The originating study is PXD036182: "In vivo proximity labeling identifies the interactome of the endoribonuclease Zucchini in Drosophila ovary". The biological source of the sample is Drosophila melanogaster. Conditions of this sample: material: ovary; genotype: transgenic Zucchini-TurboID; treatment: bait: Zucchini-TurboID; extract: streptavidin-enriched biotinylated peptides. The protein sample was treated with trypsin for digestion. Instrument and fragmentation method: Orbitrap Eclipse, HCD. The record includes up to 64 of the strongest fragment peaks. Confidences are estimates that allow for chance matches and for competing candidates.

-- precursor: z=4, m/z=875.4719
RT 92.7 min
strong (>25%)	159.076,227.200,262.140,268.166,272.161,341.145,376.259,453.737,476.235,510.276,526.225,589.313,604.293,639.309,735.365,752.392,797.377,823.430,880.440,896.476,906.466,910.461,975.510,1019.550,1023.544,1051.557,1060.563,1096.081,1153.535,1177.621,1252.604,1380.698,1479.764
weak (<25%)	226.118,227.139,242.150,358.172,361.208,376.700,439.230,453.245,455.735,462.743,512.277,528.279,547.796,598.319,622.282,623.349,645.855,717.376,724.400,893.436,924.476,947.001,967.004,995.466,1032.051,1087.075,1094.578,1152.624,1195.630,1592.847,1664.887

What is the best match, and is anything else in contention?
SALPQDNALLATLAGLGTGAAIVKVGTDYIQDVDK
Confidence in the match: 99%

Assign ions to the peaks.
262.14 y2
361.21 y3
476.24 y4
604.29 y5
717.38 y6
880.44 y7
995.47 y8
1153.54 y10
1252.60 y11
1380.70 y12
1479.76 y13
1592.85 y14
896.48 y17^2
947.00 y18^2
975.51 y19^2
1032.05 y20^2
1060.56 y21^2
1096.08 y22^2
1152.62 y23^2
159.08 b2
272.16 b3
797.38 b8
910.46 b9
1023.54 b10
1094.58 b11
1195.63 b12
967.00 y19-NH3^2
1051.56 y21-H2O^2
1087.08 y22-H2O^2
893.44 b9-NH3
1177.62 b12-H2O
226.12 internal PQ
242.15 internal IQ
341.15 internal PQD
526.23 internal PQDNA
639.31 internal PQDNAL

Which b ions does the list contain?
b2, b3, b8, b9, b10, b11 and b12.